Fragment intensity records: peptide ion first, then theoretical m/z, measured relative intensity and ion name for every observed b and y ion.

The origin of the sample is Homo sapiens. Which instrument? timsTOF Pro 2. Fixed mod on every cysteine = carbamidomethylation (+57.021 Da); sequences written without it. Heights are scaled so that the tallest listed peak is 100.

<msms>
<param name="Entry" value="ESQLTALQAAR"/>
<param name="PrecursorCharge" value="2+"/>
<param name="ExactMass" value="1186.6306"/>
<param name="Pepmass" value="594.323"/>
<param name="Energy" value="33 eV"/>
<msms>
<p productMz="317.193" rel_int="67" label="y(3)"/>
<p productMz="445.252" rel_int="83" label="y(4)"/>
<p productMz="458.225" rel_int="67" label="b(4)"/>
<p productMz="558.336" rel_int="73" label="y(5)"/>
<p productMz="629.373" rel_int="100" label="y(6)"/>
<p productMz="730.421" rel_int="54" label="y(7)"/>
<p productMz="843.505" rel_int="47" label="y(8)"/>
</msms>
</msms>

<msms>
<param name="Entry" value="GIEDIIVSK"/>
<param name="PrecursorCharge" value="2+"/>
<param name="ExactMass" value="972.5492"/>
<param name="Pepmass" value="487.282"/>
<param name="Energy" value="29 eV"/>
<msms>
<p productMz="234.145" rel_int="41" label="y(2)"/>
<p productMz="300.155" rel_int="52" label="b(3)"/>
<p productMz="333.213" rel_int="41" label="y(3)"/>
<p productMz="415.182" rel_int="100" label="b(4)"/>
<p productMz="446.297" rel_int="64" label="y(4)"/>
<p productMz="528.266" rel_int="26" label="b(5)"/>
<p productMz="559.381" rel_int="93" label="y(5)"/>
<p productMz="641.350" rel_int="43" label="b(6)"/>
<p productMz="674.408" rel_int="66" label="y(6)"/>
<p productMz="803.451" rel_int="100" label="y(7)"/>
</msms>
</msms>

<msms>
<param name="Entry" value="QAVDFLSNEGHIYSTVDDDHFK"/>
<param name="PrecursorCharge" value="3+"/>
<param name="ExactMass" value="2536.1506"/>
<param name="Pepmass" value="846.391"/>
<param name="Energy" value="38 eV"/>
<msms>
<p productMz="299.171" rel_int="57" label="b(3)"/>
<p productMz="431.240" rel_int="47" label="y(3)"/>
<p productMz="561.267" rel_int="88" label="b(5)"/>
<p productMz="661.294" rel_int="36" label="y(5)"/>
<p productMz="738.841" rel_int="22" label="y(12)++"/>
<p productMz="776.321" rel_int="71" label="y(6)"/>
<p productMz="831.873" rel_int="80" label="y(14)++"/>
<p productMz="888.895" rel_int="90" label="y(15)++"/>
<p productMz="932.411" rel_int="53" label="y(16)++"/>
<p productMz="988.953" rel_int="73" label="y(17)++"/>
<p productMz="1062.487" rel_int="83" label="y(18)++"/>
<p productMz="1063.469" rel_int="33" label="y(9)"/>
<p productMz="1120.000" rel_int="100" label="y(19)++"/>
<p productMz="1169.535" rel_int="47" label="y(20)++"/>
</msms>
</msms>